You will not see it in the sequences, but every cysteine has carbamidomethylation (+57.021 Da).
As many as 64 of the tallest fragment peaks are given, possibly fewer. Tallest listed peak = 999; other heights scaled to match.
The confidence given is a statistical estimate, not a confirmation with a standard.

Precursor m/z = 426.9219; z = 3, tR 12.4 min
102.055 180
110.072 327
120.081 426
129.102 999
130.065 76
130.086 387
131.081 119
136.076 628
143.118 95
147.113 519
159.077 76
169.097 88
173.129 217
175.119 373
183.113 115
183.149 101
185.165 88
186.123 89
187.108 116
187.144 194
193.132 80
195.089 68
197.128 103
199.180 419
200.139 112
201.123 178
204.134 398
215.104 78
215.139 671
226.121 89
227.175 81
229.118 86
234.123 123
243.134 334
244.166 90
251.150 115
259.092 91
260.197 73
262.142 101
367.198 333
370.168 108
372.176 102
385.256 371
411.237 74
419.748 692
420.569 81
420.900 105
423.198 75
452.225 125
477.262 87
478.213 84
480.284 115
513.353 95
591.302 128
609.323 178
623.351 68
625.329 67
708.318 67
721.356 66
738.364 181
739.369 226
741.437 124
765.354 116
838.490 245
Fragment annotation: y1 = 147.11; y6 = 741.44; y7 = 838.49; y7++ = 419.75; y8++ = 477.26; b2 = 227.18; y1-H2O = 129.10; y1-NH3 = 130.09; y7-NH3++ = 411.24; a2 = 199.18
Best match: LIVDPNQRPVK - confident, 99%
Chemical formula: C57H99N17O16; Error: -1.3 ppm; From protein: RNA annealing protein YRA1 (YRA1, Q12159); Protein positions: 155-165; Organism: Saccharomyces cerevisiae; Measured neutral mass: 1277.744 Da; Peptide ends: one end was not made by the enzyme

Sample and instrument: Derived from Saccharomyces cerevisiae. Sample details: material: affinity-purified protein complexes from cell lysate; medium: YPD rich medium; time: grown to OD600 1.0; extract: anti-FLAG or IgG bead affinity purification, on-bead trypsin digest. Digested with trypsin. Note that the data were acquired on Q Exactive HF with HCD fragmentation.